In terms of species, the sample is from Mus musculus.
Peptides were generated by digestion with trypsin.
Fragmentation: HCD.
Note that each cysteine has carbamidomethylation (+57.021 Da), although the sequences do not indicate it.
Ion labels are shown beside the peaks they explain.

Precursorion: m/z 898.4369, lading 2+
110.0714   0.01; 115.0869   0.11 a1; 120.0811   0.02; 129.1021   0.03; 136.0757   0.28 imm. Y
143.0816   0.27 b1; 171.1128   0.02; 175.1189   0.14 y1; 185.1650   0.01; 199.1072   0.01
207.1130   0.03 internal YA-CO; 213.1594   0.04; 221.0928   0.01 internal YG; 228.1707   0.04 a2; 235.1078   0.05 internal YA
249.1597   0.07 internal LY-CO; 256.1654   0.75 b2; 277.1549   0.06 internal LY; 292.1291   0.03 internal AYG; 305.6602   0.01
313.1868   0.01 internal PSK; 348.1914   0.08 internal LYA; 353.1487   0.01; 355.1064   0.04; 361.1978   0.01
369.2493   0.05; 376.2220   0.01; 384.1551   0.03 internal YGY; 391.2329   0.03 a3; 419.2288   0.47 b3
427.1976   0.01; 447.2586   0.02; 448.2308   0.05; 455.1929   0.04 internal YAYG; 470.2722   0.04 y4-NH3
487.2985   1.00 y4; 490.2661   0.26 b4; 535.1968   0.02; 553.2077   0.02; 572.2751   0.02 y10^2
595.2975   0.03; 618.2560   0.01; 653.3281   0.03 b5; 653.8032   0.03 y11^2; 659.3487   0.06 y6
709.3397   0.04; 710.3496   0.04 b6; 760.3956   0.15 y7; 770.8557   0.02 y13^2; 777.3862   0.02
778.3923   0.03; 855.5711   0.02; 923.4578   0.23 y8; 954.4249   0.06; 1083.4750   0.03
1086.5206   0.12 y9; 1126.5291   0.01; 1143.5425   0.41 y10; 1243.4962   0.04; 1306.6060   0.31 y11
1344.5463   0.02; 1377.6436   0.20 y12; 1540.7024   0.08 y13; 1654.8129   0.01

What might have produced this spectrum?
[+43.0058]-VLYAYGYYTGDPSKR [90%]